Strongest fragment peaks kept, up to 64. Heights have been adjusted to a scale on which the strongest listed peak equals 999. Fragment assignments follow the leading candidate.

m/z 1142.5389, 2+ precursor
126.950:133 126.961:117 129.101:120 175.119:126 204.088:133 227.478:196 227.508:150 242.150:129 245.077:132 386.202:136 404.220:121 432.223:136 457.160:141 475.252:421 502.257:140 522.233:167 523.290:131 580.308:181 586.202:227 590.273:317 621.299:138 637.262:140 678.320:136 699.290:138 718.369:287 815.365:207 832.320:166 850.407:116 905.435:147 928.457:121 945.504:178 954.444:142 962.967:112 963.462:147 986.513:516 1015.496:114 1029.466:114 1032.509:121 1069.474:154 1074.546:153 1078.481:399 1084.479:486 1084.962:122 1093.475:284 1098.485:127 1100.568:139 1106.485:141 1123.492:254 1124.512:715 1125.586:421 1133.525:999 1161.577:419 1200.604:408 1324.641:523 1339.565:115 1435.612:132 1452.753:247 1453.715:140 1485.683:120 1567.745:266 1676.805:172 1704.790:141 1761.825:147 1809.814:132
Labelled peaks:
129.101	y1-H2O
245.077	int. ED
386.202	y3-H2O
404.220	y3
457.160	b4-H2O
475.252	y4
586.202	b5-H2O
590.273	y5
699.290	b6-H2O
718.369	y6
832.320	b7
905.435	y15++
928.457	y8-NH3
945.504	y8
954.444	y16-NH3++
962.967	y16++
963.462	y16++ iso1
1069.474	b18++
1074.546	y9
1123.492	b9
1133.525	p-H2O++
1161.577	y10
1324.641	y11
1339.565	b11
1435.612	b12-H2O
1452.753	y12
1567.745	y13
1809.814	b15
Plausible peptides:
1) ETEDELDKYSENLKDAQEK (prob. 90%)
Modifications: none
Elemental formula: C95H150N24O41
Calculated mass: 2283.0390 Da
Error: +10.6 ppm
Share of listed intensity explained: 47%
Cleavages seen: 13 of 18
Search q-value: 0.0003
Species: Bos taurus
Measured neutral mass: 2283.063 Da

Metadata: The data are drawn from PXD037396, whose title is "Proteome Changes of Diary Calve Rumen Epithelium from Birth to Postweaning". organism=Bos taurus. Recorded for this sample: strain: Holstein; material: rumen epithelium. The digestion used trypsin. The instrument in this experiment was Q Exactive HF; ions were fragmented by HCD.